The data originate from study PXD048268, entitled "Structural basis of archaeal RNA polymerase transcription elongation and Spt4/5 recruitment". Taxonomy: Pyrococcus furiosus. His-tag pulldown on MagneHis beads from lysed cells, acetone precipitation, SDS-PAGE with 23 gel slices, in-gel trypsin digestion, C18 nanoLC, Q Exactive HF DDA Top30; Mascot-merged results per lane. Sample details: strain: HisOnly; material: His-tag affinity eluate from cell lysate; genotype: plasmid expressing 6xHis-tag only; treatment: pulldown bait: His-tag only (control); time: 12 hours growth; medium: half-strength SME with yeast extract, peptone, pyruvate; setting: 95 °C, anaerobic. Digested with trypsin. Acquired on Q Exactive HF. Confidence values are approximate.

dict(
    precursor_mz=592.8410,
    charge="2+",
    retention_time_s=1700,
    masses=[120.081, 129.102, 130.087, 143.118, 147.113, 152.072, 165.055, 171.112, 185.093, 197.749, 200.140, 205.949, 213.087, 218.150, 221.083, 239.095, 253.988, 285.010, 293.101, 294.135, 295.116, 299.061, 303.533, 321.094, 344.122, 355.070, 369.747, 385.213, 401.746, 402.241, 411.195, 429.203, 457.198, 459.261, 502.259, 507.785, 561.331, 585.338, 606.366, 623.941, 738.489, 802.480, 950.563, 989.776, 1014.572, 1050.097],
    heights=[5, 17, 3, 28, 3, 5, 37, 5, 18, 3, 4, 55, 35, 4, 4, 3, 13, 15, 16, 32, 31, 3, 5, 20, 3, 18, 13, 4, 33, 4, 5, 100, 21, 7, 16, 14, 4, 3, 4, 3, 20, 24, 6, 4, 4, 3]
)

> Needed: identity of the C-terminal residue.
That is lysine (K).

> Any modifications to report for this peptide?
Yes, record oxidation on M8.

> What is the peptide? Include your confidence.
GLPDPVKM(+15.99)IAK, almost certain, 99%

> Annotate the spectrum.
129.102 = y1-H2O+, 130.087 = y1-NH3+, 143.118 = a2+, 147.113 = y1+, 171.112 = b2+, 200.140 = y2-H2O+, 218.150 = y2+, 369.747 = y7-CH4SO++, 401.746 = y7++, 459.261 = y8++, 507.785 = y9++, 606.366 = y5+, 738.489 = y7-CH4SO+, 802.480 = y7+, 950.563 = y9-CH4SO+, 1014.572 = y9+

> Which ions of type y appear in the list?
y1, y2, y5, y7, y8 and y9.

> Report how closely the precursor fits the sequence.
Calculation gives m/z 592.8390, hence an error of +3.3 ppm.

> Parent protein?
DUF655 domain-containing protein (PFDSM3638_09365, A0A5C0XXH2), residues 171 to 181.